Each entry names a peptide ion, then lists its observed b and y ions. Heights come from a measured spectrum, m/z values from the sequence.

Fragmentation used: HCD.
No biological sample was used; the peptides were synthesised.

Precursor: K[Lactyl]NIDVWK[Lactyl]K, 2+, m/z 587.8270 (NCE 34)
(315.166 100) (b2)
(347.229 86) (y2)
(147.113 70) (y1)
(533.308 66) (y3)
(747.404 58) (y5)
(860.488 53) (y6)
(632.377 28) (y4)
(974.531 27) (y7)
(428.250 22) (b3)
(543.277 17) (b4)

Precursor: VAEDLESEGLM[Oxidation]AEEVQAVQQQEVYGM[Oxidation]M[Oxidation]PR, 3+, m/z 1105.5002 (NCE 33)
(175.119 100) (y1)
(786.327 59) (y6)
(623.264 45) (y5)
(272.172 29) (y2)
(657.309 26) (b6)
(1398.614 19) (y11)
(528.266 17) (b5)

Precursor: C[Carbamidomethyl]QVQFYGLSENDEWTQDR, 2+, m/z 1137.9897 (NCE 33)
(175.119 100) (y1)
(1279.519 100) (y10)
(1449.624 85) (y12)
(519.252 58) (y4)
(834.374 41) (y6)
(388.165 35) (b3)
(1192.487 35) (y9)
(705.331 30) (y5)
(290.146 23) (y2)
(1612.687 23) (y13)
(1063.444 21) (y8)
(949.401 19) (y7)

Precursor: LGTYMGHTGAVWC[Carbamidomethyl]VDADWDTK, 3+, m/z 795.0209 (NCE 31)
(850.358 100) (y7)
(1088.519 89) (b11)
(949.426 73) (y8)
(989.451 57) (b10)
(248.160 57) (y2)
(735.331 54) (y6)
(1109.457 53) (y9)
(549.267 45) (y4)
(363.187 32) (y3)
(147.113 27) (y1)
(664.294 22) (y5)
(171.113 19) (b2)
(272.160 16) (b3)
(1274.599 15) (b12)
(648.272 15) (y10++)
(760.345 13) (b7)
(1295.536 12) (y10)
(555.232 8) (y9++)
(918.414 7) (b9)
(861.392 6) (b8)
(1434.629 5) (b13)
(544.763 5) (b11++)
(717.818 4) (b13++)
(475.217 4) (y8++)
(1056.451 3) (y18++)
(425.682 3) (y7++)
(1522.663 3) (y13)
(637.803 2) (b12++)
(623.286 2) (b6)
(880.888 2) (y15++)
(974.919 2) (y17++)
(824.866 2) (b15++)
(1623.711 2) (y14)
(767.352 1) (b14++)
(1817.791 1) (y16)
(1106.975 1) (y19++)
(566.264 1) (b5)
(812.359 1) (y14++)
(1394.604 1) (y11)

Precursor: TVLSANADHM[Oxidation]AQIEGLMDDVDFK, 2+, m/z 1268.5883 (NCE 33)
(294.181 100) (y2)
(628.290 91) (b12++)
(201.123 51) (b2)
(147.113 36) (y1)
(409.208 30) (y3)
(1039.476 28) (y9)
(623.304 28) (y5)
(508.277 25) (y4)
(869.371 22) (y7)
(909.442 21) (b9)
(738.330 21) (y6)
(1168.519 19) (y10)
(1168.530 19) (y21++)
(314.207 17) (b3)
(1480.699 17) (y13)
(1255.574 14) (b12)
(1056.478 13) (b10)
(657.357 9) (b7)
(1281.603 8) (y11)
(1497.700 7) (b14)
(1368.658 7) (b13)

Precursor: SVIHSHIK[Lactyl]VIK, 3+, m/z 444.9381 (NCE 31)
(147.113 100) (y1)
(260.197 75) (y2)
(517.311 41) (y8++)
(187.108 29) (b2)
(573.853 25) (y9++)
(559.381 17) (y4)
(448.782 13) (y7++)
(896.556 12) (y7)
(774.426 12) (b7)
(487.775 12) (b8++)
(672.465 10) (y5)
(359.265 6) (y3)
(809.524 6) (y6)
(661.342 5) (b6)
(623.388 4) (y10++)
(524.283 2) (b5)
(537.309 2) (b9++)
(387.716 2) (b7++)
(974.542 2) (b8)
(300.192 1) (b3)
(219.129 1) (b4++)
(336.736 1) (y5++)
(1033.615 1) (y8)
(1073.610 1) (b9)

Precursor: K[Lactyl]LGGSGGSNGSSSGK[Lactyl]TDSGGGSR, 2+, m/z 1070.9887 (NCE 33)
(520.247 100) (y6)
(1311.577 63) (y14)
(1827.770 52) (y21)
(635.274 52) (y7)
(736.322 47) (y8)
(1080.492 44) (y11)
(1425.620 43) (y15)
(1167.524 42) (y12)
(1626.695 41) (y18)
(314.207 30) (b2)
(993.460 29) (y10)
(1254.556 28) (y13)
(1713.727 28) (y19)
(433.215 28) (y5)
(970.931 26) (y22++)

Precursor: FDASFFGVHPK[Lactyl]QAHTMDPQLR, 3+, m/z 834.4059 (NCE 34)
(513.314 100) (y4)
(263.103 30) (b2)
(175.119 21) (y1)
(1493.753 17) (y12)
(747.380 15) (y12++)
(997.488 11) (y8)
(893.954 10) (y15++)
(967.489 10) (y16++)
(334.140 9) (b3)
(860.429 8) (y7)
(1068.526 6) (y9)
(1084.539 6) (y18++)
(815.910 5) (y13++)
(759.382 5) (y6)
(1196.584 5) (y10)
(288.203 4) (y2)
(628.341 4) (y5)
(865.444 4) (y14++)
(1041.023 4) (y17++)
(1120.057 3) (y19++)
(1396.700 3) (y11)
(1630.812 3) (y13)
(421.172 2) (b4)